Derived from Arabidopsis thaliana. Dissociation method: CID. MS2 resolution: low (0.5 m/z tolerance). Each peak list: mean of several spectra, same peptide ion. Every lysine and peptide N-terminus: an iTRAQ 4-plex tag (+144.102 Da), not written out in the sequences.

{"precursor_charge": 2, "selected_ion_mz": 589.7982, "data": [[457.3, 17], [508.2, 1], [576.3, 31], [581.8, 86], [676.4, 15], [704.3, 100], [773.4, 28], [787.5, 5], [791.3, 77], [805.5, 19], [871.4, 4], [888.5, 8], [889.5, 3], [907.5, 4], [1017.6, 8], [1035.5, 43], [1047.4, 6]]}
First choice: DNSNESPK (high, 99%)
Protein's organism: Arabidopsis thaliana
Stretches of unproven order: D1-N2, S3-E5
Peak labels: 457.3 -> y3-H2O, 581.8 -> parent-NH3(2+), 676.4 -> a5, 704.3 -> b5, 773.4 -> b6-H2O, 787.5 -> y6-H2O, 791.3 -> b6, 805.5 -> y6, 871.4 -> b7-NH3, 888.5 -> b7, 889.5 -> b7 isotope